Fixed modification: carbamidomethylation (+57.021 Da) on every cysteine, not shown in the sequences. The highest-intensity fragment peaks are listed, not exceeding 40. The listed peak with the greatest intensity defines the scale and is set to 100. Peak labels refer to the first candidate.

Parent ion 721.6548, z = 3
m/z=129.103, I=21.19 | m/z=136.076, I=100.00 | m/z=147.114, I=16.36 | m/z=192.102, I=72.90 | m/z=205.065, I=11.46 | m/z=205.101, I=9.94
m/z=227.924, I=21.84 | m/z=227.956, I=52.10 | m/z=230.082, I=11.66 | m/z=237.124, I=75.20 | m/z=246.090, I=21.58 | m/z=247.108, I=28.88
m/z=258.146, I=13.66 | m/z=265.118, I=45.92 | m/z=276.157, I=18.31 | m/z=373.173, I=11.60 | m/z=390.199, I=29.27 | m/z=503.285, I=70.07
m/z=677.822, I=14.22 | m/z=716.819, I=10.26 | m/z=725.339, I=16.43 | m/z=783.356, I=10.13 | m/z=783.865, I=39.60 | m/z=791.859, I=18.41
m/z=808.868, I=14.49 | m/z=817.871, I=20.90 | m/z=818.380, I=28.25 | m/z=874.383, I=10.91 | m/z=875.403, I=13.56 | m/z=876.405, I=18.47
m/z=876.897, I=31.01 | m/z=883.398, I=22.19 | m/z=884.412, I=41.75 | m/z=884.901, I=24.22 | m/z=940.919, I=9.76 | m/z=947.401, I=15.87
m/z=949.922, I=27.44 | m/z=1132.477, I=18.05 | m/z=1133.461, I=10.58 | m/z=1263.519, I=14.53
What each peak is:
136.076	immonium Y
237.124	a2
503.285	y4
265.118	b2
783.865	y12^2
390.199	y3
247.108	b2-H2O
949.922	y16^2
129.103	y1-H2O
876.405	y15^2
276.157	y2
147.114	y1
677.822	y10^2
258.146	y2-H2O
373.173	y3-NH3
205.065	int M(ox)G
940.919	y16-H2O^2
Putative peptide: YTM(ox)GGAPDYDRSQW(ox)LNEK
Match confidence: long shot
Other contenders: none close

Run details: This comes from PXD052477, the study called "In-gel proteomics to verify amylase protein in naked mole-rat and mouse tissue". Species listed for the study: Mus musculus and Heterocephalus glaber. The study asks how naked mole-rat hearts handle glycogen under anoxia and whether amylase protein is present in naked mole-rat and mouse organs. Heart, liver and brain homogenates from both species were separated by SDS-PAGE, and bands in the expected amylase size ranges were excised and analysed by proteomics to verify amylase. Peptides were produced with trypsin as the protease. Mass spectrometer Orbitrap Exploris 480, fragmentation HCD.